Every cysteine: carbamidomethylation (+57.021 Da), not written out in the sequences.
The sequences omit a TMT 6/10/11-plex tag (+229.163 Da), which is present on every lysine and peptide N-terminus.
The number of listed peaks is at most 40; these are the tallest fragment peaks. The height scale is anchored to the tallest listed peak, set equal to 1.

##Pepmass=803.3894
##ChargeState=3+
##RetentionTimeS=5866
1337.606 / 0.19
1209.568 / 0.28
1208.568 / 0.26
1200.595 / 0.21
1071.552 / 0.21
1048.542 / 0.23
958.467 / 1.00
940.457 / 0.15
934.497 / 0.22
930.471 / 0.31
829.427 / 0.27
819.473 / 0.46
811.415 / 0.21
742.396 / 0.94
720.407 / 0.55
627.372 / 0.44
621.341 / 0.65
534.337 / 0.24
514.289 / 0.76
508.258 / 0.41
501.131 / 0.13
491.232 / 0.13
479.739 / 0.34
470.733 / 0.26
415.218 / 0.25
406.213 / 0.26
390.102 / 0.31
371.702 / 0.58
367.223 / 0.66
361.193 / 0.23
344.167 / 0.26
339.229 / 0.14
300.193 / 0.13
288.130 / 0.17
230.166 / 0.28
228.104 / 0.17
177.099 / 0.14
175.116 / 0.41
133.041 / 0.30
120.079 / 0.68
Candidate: HFIDSELECNDVVLFWR
Match confidence: high
Precursor neutral mass: 2407.146 Da
Residues the ladder does not order: none
Annotated peaks:
ion	m/z
b(6)	958.467
b(4)	742.396
b(2)	514.289
Imm-F	120.079
b(1)	367.223
y(4)	621.341
b(4)²⁺	371.702
y(5)	720.407
y(6)	819.473
b(3)	627.372
y(1)	175.116
y(3)	508.258
b(6)²⁺	479.739
a(6)	930.471
CND internal	390.102
Imm-C(cam)	133.041
y(9) 13C	1209.568
whole tag	230.166
b(5)	829.427
y(2)-NH3	344.167
y(9)	1208.568
b(6)-H2O²⁺	470.733
b(5)-H2O²⁺	406.213
b(5)²⁺	415.218
y(8)	1048.542
y(2)	361.193
y(7)	934.497
b(7)	1071.552
b(8)	1200.595
b(5)-H2O	811.415
y(10)	1337.606
b(6)-H2O	940.457
a(1)	339.229
y(3)-NH3	491.232

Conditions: Species: Mus musculus. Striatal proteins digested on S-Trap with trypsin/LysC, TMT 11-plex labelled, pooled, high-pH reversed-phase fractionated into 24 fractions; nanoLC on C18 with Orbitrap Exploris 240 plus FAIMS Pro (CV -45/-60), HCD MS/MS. The sample: run type: fraction series; material: striatum; mixed conditions: vehicle + L-dopa and sitagliptin + L-dopa; fraction: fraction 11. The protease used was trypsin. Instrument: Orbitrap Exploris 240 (fragmentation by HCD).